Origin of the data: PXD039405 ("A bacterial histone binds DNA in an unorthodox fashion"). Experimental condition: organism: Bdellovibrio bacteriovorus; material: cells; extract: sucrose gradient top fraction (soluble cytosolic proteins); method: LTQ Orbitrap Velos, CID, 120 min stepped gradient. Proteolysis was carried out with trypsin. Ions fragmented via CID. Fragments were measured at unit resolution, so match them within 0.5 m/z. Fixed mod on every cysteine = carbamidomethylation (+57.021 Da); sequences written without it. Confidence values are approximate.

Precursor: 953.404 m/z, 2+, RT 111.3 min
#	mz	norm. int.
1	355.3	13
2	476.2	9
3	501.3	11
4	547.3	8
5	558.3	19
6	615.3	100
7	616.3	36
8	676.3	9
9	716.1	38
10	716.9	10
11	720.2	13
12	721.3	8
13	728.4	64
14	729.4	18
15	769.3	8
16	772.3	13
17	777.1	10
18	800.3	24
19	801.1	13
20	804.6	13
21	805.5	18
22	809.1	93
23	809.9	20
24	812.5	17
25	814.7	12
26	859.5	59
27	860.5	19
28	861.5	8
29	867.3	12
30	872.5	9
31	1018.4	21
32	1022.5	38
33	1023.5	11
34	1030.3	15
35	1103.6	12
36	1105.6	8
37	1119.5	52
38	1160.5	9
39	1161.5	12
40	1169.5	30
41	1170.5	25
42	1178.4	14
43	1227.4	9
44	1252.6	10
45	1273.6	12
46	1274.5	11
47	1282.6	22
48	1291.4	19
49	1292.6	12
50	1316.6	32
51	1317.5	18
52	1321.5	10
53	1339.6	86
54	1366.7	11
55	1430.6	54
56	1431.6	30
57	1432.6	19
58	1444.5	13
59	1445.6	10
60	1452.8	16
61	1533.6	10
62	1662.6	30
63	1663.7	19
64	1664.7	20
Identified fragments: y5 (501.3), y6 (558.3), y7 (615.3), y8 (728.4), y9 (859.5), y10 (1022.5), y11 (1169.5), y12 (1316.6), y13 (1430.6), y13^2 (716.1), y14^2 (809.1), b4 (476.2), b9 (1178.4), b10 (1291.4), b14 (1533.6), b15 (1662.6), y3-H2O (355.3), b6-NH3 (720.2), b7-NH3 (867.3), b8-NH3 (1030.3), b9-H2O (1160.5), b13-H2O (1444.5), y7 iso1 (616.3), b6-NH3 iso1 (721.3), y8 iso1 (729.4), y9 iso1 (860.5), y10 iso1 (1023.5), y11 iso1 (1170.5), b10 iso1 (1292.6), y12 iso1 (1317.5), y13 iso1 (1431.6), b13-H2O iso1 (1445.6), b15 iso1 (1663.7)
Match: SMAWNM[Oxidation]M[Oxidation]YMLGGGAEPK (99%)
Chemical formula: C81H124N20O25S4
Calculated mass: 1904.7929 Da
Explained intensity: 63%
Cleavages seen: 12 of 16
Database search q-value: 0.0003
Protein match: Citrate synthase (B9G79_15575, A0A1Z3NBN3)
Residues: 158-174
Neutral mass: 1904.793 Da
Order not fixed by the main ion series: S1-A3, G13-A14, P16-K17